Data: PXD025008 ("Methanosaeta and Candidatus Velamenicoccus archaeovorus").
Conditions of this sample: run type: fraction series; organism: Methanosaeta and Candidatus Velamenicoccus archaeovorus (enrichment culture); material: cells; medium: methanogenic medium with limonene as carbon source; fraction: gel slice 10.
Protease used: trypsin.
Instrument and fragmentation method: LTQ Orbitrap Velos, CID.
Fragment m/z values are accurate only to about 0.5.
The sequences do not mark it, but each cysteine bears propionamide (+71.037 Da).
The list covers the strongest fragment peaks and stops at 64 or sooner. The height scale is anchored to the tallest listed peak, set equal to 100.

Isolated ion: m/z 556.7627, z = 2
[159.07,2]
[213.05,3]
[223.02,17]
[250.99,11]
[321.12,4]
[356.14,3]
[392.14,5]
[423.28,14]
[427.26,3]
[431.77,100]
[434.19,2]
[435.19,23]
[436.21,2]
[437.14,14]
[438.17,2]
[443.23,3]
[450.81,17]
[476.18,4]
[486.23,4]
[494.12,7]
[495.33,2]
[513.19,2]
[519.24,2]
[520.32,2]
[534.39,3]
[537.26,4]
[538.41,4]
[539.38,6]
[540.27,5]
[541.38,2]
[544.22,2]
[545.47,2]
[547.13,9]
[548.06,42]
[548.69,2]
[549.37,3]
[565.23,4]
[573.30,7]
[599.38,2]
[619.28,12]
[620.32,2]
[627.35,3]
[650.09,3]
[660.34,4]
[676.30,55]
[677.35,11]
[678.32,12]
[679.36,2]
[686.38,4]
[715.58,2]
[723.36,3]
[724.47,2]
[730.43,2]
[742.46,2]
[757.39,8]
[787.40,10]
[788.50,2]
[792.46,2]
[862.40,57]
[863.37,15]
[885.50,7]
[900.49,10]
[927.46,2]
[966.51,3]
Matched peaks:
- y2 +CK, 321.12
- y3 +N, 435.19
- y5 +AI, 619.28
- y6 +G, 676.30
- y7 +W, 862.40
- y7++, 431.77
- y8++ +Y, 513.19
- b2 +SY, 250.99
- b3 +W, 437.14
- b4 +G, 494.12
- b5 +A, 565.23
- b6 +I, 678.32
- b7 +N, 792.46
- b8 +C, 966.51
- b4-H2O, 476.18
- b5-H2O, 547.13
- b6-H2O, 660.34
- a2, 223.02
- prec-H2O++, 548.06
- imm W, 159.07
- y3 isotope, 436.21
- b3 isotope, 438.17
- y5 isotope, 620.32
- y6 isotope, 677.35
- b6 isotope, 679.36
- y7 isotope, 863.37
Candidate: SYWGAINCK (prob. 0.99)
Modified residues: only the fixed ones
Elemental formula: C50H73N13O14S
Monoisotopic mass: 1111.5121 Da
Precursor error: -1.1 ppm
Explained intensity: 73%
Backbone bonds with an ion: 8 of 8
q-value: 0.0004
Order not shown by the fragments: none